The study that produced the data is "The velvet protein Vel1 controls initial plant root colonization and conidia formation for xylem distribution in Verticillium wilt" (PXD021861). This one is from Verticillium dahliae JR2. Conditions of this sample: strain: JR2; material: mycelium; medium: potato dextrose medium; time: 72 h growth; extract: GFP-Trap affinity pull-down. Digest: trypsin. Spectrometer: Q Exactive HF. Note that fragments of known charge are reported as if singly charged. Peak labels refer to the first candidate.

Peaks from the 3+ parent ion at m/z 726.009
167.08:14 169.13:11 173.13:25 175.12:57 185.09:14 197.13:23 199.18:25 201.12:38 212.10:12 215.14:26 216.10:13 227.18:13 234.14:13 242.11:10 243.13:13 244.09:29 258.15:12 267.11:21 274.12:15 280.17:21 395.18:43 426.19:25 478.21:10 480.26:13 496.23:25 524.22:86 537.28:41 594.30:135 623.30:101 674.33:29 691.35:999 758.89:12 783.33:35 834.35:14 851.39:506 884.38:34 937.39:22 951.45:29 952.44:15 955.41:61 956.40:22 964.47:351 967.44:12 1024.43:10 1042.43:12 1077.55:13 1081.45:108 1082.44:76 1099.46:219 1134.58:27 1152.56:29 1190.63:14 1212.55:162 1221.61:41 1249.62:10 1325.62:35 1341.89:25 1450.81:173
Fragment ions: 175.12 [y1]; 199.18 [int IL-CO]; 212.10 [int PGG]; 216.10 [int ASG]; 227.18 [int IL]; 258.15 [int SGI]; 267.11 [int HE]; 274.12 [int LC(cam)]; 395.18 [b3]; 426.19 [y8^2+]; 478.21 [b8^2+]; 480.26 [y4]; 496.23 [a4]; 524.22 [b4]; 537.28 [y5]; 594.30 [y6]; 623.30 [b5]; 674.33 [y7-NH3]; 691.35 [y7]; 783.33 [b6]; 834.35 [y8-NH3]; 851.39 [y8]; 884.38 [b7]; 937.39 [b8-H2O]; 951.45 [y18-NH3^2+]; 955.41 [b8]; 964.47 [y9]; 1024.43 [b9-H2O]; 1042.43 [b9]; 1077.55 [y10]; 1081.45 [b10-H2O]; 1099.46 [b10]; 1134.58 [y11]; 1212.55 [b11]; 1221.61 [y12]; 1325.62 [b12]
Potential peptides: {"AWHEVC(cam)TASGILC(cam)PGGFGTR": "99%"}
Molecular formula: C94H142N28O28S2; Theoretical neutral mass: 2174.9990 Da; Share of listed intensity explained: 84%; Backbone bonds with an ion: 15 of 19; Source protein: CTP synthase (BJF96_g10415, A0A2J8DRB2); Protein positions: 361-380; Taxon: Verticillium dahliae; Order taken from the database: A1-H3, F17-T19